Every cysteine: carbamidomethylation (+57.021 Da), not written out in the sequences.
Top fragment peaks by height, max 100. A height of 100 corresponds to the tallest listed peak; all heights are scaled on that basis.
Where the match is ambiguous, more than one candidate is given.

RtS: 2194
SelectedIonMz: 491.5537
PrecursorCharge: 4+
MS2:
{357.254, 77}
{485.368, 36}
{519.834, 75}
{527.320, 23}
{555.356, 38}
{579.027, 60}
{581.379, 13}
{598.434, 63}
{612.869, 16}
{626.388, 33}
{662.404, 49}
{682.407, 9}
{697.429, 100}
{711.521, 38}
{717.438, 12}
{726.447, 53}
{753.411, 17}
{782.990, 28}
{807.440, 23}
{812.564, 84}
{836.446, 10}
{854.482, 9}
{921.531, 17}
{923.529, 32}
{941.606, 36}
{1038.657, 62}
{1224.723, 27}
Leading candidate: DLAVLKVDAPETLLKPIK
Est. probability: 99%
Chemical formula: C91H159N21O26
Matched intensity: 70%
Bond coverage: 12 of 17
Annotation:
y3	357.254
y5	598.434
y6	711.521
y7	812.564
y8	941.606
y9	1038.657
y9++	519.834
y10++	555.356
y11	1224.723
y11++	612.869
y12++	662.404
y13++	726.447
y14++	782.990
y16+++	579.027
b8	854.482
y13-H2O++	717.438

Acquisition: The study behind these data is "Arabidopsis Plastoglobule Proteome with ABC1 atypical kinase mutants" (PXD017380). The sample originates from Arabidopsis thaliana. The sample: strain: Col-0; time: 2.5 weeks growth; medium: soil, 16 hour photoperiod. Proteolysis: trypsin. Acquisition was done on Q Exactive.